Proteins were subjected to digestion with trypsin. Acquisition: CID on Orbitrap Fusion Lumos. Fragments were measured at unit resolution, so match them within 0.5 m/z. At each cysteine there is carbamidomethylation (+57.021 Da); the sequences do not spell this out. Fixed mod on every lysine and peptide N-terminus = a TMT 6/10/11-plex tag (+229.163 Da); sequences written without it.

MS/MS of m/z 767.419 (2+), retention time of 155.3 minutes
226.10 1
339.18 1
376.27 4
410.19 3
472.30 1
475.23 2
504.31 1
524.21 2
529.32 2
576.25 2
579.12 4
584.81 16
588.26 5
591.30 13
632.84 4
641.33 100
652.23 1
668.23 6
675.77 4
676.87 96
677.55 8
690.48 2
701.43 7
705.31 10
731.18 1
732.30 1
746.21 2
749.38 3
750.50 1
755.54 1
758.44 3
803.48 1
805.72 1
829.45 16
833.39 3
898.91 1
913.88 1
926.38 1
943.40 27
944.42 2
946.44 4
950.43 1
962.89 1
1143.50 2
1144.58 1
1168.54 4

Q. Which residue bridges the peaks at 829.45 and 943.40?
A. The gap equals 113.95 and corresponds to asparagine (N), which has a residue mass of 114.04.

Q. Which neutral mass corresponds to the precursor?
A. 1532.823 Da [(m/z − 1.00728) × 2].

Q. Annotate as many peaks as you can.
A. 475.23 = b2, 588.26 = b3, 591.30 = y5, 701.43 = b4, 705.31 = y6, 758.44 = p-H2O++, 829.45 = b5, 833.39 = y7, 943.40 = b6, 944.42 = b6 isotope, 946.44 = y8, 1168.54 = b8

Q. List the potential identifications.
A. NMLLQNPQLAY [99%]

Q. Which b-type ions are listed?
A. b2, b3, b4, b5, b6 and b8.

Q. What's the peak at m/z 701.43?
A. m/z 701.43 is labelled b4, which refers to the first 4 residues (NMLL), charge 1+.

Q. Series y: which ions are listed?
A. y5, y6, y7 and y8.

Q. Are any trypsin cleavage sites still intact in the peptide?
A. Missed sites: 0.